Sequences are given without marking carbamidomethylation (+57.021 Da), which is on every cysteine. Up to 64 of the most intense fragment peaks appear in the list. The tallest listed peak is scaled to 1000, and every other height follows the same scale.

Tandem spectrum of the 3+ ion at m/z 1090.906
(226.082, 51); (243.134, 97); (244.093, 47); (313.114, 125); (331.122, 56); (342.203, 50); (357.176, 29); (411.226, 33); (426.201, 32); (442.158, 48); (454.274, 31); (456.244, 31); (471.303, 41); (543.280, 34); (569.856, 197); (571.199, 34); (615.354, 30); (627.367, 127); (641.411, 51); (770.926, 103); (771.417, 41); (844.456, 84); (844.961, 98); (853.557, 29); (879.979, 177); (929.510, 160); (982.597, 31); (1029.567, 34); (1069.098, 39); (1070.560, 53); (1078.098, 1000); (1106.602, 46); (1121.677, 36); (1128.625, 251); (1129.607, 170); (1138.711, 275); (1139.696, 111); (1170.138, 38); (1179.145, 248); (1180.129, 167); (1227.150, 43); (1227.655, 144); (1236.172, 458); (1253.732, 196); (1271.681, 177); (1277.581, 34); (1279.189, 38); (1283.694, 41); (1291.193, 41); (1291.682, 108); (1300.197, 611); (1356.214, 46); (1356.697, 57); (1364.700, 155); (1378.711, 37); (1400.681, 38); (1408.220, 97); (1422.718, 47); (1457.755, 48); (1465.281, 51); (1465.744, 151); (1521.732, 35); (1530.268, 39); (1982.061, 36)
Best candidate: VLENSEGANTTPSIVAFTADDERLVGLPAKR, firm, 99%
Mods: none
Elemental formula: C141H232N40O49
Explained intensity: 80%
Protein: Chaperone protein DnaK (dnaK, A0A1I7NT71)
Neutral mass: 3269.696 Da
Residues whose order the peaks leave open: V1-E3, S13-I14, T18-D20, E22-R23, L24-V25, G26-L27, P28-R31
Interpreted peaks:
226.082	int EN-H2O
243.134	int LE
244.093	int EN
313.114	int ENS-H2O
331.122	int ENS
342.203	b3
357.176	int LEN
454.274	y4-NH3
456.244	b4
471.303	y4
543.280	b5
569.856	y10²⁺
627.367	y11²⁺
641.411	y6
770.926	y14²⁺
844.456	y15²⁺
844.961	y15²⁺ iso1
853.557	y8
879.979	y16²⁺
929.510	y17²⁺
1029.567	y19²⁺
1069.098	y20-H2O²⁺
1078.098	y20²⁺
1121.677	y10-NH3
1128.625	y21²⁺
1138.711	y10
1170.138	y22-H2O²⁺
1179.145	y22²⁺
1227.150	y23-H2O²⁺
1227.655	y23-NH3²⁺
1236.172	y23²⁺
1253.732	y11
1271.681	y24²⁺
1291.193	y25-H2O²⁺
1291.682	y25-NH3²⁺
1300.197	y25²⁺
1356.214	y26-NH3²⁺
1364.700	y26²⁺
1408.220	y27²⁺

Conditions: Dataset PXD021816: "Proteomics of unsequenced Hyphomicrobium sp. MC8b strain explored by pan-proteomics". Sample origin: Hyphomicrobium sp. MC8b. Experimental condition: strain: MC8b; material: cells; medium: mineral minimal medium; time: exponential phase; genome: PRJEB40967. Cleaved with trypsin. For these measurements the instrument was Q Exactive HF.